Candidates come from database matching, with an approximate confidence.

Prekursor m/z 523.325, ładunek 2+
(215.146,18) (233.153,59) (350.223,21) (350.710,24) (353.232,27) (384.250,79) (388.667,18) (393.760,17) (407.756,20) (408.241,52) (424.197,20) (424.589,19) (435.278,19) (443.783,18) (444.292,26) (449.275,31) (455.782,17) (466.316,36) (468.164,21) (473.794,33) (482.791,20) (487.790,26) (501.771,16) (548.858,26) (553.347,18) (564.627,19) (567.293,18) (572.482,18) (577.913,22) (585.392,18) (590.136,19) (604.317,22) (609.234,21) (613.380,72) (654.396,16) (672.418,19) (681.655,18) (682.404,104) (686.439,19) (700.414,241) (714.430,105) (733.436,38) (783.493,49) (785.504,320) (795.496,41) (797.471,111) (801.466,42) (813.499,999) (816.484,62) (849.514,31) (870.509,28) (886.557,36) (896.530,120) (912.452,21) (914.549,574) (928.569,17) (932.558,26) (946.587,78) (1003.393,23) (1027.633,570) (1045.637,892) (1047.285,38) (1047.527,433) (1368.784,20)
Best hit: VPRLFSLTL, confident, 99%
Mods: none
Chemical formula: C50H84N12O12
Calculated mass: 1044.6332 Da
Bonds covered: 8 of 8
Source protein: Phosphofurin acidic cluster sorting protein 1 (PACS1, Q6VY07)
Precursor neutral mass: 1044.635 Da
Labelled peaks: 813.499 b7+, 1045.637 precursor+, 914.549 b8+, 785.504 a7+, 700.414 b6+, 896.530 b8-H2O+, 714.430 int PRLFSL, 682.404 b6-H2O+, 946.587 y8+, 613.380 b5+, 233.153 y2+, 795.496 b7-H2O+, 886.557 a8+, 466.316 b4+, 473.794 y8++, 449.275 b4-NH3+, 849.514 y7+, 353.232 b3+, 350.710 b6++, 672.418 a6+, 585.392 a5+, 215.146 y2-H2O+, 928.569 y8-H2O+

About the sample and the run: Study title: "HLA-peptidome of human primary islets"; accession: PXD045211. Sample source (organism): Homo sapiens. Experimental condition: material: pancreatic islets; clinical group: non-diabetic donor; treatment: none (untreated); extract: HLA class I-bound peptides (W6/32 immunoprecipitation). Enzyme: none (no digestion step). The mass spectrometer used for acquisition was timsTOF SCP.